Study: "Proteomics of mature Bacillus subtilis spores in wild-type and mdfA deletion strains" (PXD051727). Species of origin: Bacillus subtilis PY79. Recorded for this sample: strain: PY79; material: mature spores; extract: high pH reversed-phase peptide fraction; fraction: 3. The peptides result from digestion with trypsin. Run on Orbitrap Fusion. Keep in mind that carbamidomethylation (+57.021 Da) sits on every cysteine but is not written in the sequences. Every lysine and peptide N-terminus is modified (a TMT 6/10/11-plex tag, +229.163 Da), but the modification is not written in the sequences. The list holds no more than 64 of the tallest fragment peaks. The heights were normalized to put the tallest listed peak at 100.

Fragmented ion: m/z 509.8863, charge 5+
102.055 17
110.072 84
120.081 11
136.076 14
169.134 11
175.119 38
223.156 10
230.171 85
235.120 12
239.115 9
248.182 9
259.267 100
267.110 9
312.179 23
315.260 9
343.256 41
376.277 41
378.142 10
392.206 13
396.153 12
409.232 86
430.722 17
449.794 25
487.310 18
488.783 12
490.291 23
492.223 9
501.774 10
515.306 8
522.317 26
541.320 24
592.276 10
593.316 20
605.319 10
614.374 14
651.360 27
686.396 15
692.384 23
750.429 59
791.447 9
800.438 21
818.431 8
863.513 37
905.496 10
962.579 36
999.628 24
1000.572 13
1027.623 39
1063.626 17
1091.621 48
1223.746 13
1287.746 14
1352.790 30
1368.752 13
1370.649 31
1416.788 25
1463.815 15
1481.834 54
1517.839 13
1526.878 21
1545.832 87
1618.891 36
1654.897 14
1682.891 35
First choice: LM[Oxidation]N[Deamidated]KEPVEEHIVELPHR
Estimated confidence: 99%
Modified residues: oxidation on M2 and deamidation on N3
Precursor error: +6.9 ppm
Explained intensity: 70%
Bonds covered: 15 of 16
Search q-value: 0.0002
Taxon: Bacillus subtilis
Fragment matches: E immonium (102.055), H immonium (110.072), y1 (175.119), cleaved tag (230.171), internal PH (235.120), internal EH-CO (239.115), internal EH (267.110), y2 (312.179), a1 (315.260), b1 (343.256), internal EEH-H2O (378.142), y3-NH3 (392.206), internal EEH (396.153), y3 (409.232), internal KE (487.310), b2 (490.291), y4 (522.317), b3-CH4SO (541.320), internal PVEEH (592.276), b3 (605.319), y5 (651.360), y6 (750.429), y7 (863.513), b4 (962.579), y8 (1000.572), b5-CH4SO (1027.623), a5 (1063.626), b5 (1091.621), b7-CH4SO (1223.746), b7 (1287.746), b8-CH4SO (1352.790), b8 (1416.788), b9-CH4SO (1481.834), a9 (1517.839), b9 (1545.832), b10-CH4SO (1618.891), a10 (1654.897), b10 (1682.891)